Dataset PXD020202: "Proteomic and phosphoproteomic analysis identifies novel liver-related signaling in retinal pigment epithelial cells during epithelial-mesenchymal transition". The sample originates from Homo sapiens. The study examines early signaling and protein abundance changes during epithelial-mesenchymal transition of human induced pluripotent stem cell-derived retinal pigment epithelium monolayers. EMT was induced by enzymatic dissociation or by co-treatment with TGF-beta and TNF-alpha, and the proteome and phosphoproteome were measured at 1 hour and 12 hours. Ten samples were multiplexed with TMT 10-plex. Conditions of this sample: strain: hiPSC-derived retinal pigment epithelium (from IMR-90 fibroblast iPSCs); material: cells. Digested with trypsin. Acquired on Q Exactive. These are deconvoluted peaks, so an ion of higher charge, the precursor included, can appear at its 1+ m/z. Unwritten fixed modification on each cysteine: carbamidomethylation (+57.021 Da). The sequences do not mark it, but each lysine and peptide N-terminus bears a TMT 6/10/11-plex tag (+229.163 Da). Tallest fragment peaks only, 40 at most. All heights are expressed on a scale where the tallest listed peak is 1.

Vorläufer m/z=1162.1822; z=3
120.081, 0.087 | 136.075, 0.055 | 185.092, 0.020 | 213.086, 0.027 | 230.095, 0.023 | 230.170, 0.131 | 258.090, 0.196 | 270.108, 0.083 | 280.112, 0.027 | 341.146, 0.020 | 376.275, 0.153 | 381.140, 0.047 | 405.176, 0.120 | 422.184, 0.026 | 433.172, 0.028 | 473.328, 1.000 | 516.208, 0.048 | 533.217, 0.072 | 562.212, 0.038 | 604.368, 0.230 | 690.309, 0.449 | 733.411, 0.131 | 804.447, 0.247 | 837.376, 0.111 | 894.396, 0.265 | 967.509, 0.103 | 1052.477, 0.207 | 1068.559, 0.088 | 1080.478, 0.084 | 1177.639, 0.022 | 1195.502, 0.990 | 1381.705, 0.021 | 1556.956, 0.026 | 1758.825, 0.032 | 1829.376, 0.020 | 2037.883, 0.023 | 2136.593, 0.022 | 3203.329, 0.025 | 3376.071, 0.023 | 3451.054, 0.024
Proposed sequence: GCQDFGWDPCFQPDGYEQTYAEMPK (confidence 0.99)
Modified residues: only the fixed ones; Calculated monoisotopic mass: 3483.5252 Da; Intensity explained: 91%; Backbone bonds with an ion: 12 of 24; Protein's organism: Homo sapiens; Precursor neutral mass: 3483.525 Da
Labelled peaks: 120.081 -> immonium F, 136.075 -> immonium Y, 185.092 -> internal DP-CO, 213.086 -> internal DP, 230.095 -> internal PC-CO, 230.170 -> whole tag, 258.090 -> internal PC, 270.108 -> internal PDG, 341.146 -> internal QPD, 376.275 -> y1, 433.172 -> internal PDGY, 473.328 -> y2, 533.217 -> internal PCFQ, 562.212 -> internal PDGYE, 604.368 -> y3, 690.309 -> b4, 733.411 -> y4, 804.447 -> y5, 837.376 -> b5, 894.396 -> b6, 967.509 -> y6, 1052.477 -> a7, 1068.559 -> y7, 1080.478 -> b7, 1195.502 -> b8